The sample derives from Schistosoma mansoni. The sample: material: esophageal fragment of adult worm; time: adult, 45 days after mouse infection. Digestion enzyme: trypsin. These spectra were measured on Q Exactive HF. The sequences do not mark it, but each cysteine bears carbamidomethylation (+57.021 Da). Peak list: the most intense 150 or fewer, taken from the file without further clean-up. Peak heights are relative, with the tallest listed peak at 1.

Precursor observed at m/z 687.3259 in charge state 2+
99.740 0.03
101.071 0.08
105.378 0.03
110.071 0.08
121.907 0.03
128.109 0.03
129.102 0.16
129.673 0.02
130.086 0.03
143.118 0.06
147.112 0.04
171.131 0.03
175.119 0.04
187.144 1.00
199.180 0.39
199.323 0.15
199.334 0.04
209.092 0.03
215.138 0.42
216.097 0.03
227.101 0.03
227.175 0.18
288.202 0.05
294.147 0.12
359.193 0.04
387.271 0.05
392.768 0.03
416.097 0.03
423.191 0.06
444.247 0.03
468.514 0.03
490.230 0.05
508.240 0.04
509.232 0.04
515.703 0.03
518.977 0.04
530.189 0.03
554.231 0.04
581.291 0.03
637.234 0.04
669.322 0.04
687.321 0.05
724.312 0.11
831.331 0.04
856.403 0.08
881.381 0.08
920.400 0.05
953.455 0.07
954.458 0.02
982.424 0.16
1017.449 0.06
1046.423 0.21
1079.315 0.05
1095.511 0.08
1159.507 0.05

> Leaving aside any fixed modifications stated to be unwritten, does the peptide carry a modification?
Yes. To report: oxidation on M9.

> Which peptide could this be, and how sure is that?
TIITNNYMM(+15.99)EK, fairly confident; TIITNNYM(+15.99)MEK, doubtful

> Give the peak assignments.
y1-H2O (129.102), y1-NH3 (130.086), y1 (147.112), a2 (187.144), b2 (215.138), y3-CH4SO (359.193), y3 (423.191), y4-CH4SO (490.230), y4 (554.231), precursor^2+ (687.321), y6 (831.331), y7-CH4SO (881.381), y8-CH4SO (982.424), y8 (1046.423), y9-CH4SO (1095.511), y9 (1159.507)

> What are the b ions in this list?
b2.